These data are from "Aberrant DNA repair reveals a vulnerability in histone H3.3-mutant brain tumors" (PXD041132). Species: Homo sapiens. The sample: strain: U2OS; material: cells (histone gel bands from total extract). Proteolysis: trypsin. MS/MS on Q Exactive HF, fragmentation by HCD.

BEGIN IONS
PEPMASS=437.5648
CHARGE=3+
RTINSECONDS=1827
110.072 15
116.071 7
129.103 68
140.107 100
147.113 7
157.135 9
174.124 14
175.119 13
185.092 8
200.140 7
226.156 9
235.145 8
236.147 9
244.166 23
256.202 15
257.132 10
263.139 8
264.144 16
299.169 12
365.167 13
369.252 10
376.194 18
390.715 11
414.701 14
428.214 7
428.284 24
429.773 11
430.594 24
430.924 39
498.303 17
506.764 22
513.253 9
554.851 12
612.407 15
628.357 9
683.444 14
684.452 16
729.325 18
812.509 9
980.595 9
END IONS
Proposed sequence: GGK(+56.03)K(+56.03)VSEHSGGR - strong
Molecular formula: C54H91N19O19
Theoretical neutral mass: 1309.6739 Da
Mass error: -1.0 ppm
Matched intensity: 23%
Backbone bonds with an ion: 6 of 11
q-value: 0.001
Protein match: Thioredoxin domain-containing protein 5 (TXNDC5, Q8NBS9)
Taxon: Homo sapiens
Precursor neutral mass: 1309.673 Da
Fragment ions:
- 110.072: Imm-H
- 175.119: y1
- 257.132: y5++
- 299.169: b3
- 365.167: y7++
- 376.194: y4
- 390.715: b7-H2O++
- 414.701: y8++
- 506.764: y9++
- 513.253: y5
- 729.325: y7